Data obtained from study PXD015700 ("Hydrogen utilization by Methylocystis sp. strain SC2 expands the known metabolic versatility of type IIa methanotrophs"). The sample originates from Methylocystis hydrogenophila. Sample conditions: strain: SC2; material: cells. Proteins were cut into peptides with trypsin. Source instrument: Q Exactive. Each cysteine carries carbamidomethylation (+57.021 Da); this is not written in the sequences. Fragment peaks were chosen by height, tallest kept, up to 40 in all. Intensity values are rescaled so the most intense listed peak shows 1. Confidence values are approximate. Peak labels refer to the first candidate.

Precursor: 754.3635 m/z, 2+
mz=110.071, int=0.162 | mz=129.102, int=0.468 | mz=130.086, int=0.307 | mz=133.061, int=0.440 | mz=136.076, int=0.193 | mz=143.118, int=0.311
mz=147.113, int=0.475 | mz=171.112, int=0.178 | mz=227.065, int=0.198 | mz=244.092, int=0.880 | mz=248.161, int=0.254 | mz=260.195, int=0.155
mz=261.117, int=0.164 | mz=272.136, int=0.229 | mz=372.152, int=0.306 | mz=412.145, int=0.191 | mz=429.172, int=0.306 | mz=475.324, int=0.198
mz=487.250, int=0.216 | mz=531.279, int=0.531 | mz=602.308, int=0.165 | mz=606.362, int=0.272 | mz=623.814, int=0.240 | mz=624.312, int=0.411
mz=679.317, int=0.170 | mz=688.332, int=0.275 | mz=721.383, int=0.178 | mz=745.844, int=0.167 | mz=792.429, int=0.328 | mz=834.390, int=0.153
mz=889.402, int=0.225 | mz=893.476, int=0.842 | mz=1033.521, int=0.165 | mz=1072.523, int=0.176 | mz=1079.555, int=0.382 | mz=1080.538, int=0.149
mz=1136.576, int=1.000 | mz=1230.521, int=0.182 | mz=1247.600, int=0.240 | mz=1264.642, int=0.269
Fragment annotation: y1 +K 147.113, y2 +I 260.195, y4 +SK 475.324, y5 +M 606.362, y7 +AD 792.429, y8 +T 893.476, y9 +W 1079.555, y10 +G 1136.576, y11 +Q 1264.642, b2 +DQ 244.092, b3 +Q 372.152, b4 +G 429.172, y1-18 129.102, y1-17 130.086, y9-18(2+) 531.279, y11-17 1247.600, y11-18(2+) 623.814, y11-17(2+) 624.312, y12-17(2+) 688.332, b2-17 227.065, b4-17 412.145, b11-18 1230.521, precursor-17(2+) 745.844
Peptide matches:
1) DQQGWTADMSKIK [99%]
Modified residues: none; Calculated monoisotopic mass: 1506.7137 Da; Mass error: -0.8 ppm; Intensity explained: 71%; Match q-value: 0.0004